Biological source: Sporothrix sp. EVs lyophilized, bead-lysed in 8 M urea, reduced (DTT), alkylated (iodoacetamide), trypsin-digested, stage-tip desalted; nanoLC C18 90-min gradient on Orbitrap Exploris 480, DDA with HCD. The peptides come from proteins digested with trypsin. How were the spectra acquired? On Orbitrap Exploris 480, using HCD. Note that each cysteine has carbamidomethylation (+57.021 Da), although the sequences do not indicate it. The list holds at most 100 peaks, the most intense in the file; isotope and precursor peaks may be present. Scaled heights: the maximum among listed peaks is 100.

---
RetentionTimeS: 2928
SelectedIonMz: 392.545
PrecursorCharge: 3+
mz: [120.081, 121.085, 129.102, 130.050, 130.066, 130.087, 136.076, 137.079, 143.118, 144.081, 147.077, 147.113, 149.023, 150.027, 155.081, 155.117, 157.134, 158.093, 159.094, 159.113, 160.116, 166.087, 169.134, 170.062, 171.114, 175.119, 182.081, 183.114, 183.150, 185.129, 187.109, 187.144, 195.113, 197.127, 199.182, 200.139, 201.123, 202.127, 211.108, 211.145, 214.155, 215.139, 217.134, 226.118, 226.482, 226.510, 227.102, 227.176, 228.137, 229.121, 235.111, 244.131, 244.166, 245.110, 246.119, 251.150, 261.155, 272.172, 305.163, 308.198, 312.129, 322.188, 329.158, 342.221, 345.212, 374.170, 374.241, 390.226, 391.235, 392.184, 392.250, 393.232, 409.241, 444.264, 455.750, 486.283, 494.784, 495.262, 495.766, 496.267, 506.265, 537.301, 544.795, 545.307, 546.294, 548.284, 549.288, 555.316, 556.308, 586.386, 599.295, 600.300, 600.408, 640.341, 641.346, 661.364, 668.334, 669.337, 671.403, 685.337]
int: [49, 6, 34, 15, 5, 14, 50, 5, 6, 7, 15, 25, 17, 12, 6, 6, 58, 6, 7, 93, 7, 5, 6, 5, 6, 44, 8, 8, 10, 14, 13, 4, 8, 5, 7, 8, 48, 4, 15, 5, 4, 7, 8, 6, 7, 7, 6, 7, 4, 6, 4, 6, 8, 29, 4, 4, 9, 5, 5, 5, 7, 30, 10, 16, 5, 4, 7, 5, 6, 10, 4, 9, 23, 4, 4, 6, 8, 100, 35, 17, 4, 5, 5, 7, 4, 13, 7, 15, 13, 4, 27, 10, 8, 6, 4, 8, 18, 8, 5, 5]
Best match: SVGDRLPEFR [0.99]
Mods: none; Molecular formula: C51H82N16O16; Intensity explained: 38%; Backbone bonds with an ion: 9 of 9; Neutral mass: 1174.613 Da; Residues whose order the peaks leave open: none
Matched peaks: 175.12 [y1]; 322.19 [y2]; 226.12 [y3²⁺]; 548.28 [y4]; 661.36 [y5]; 409.24 [y6²⁺]; 495.26 [y8²⁺]; 544.80 [y9²⁺]; 187.11 [b2]; 244.13 [b3]; 158.09 [y1-NH3]; 305.16 [y2-NH3]; 159.11 [a2]; 329.16 [int. GDR]; 374.17 [int. PEF]; 120.08 [immonium F]; 121.09 [immonium F 13C]; 160.12 [a2 13C]; 495.77 [y8²⁺ 13C]; 496.27 [y8²⁺ 13C2]; 549.29 [y4 13C]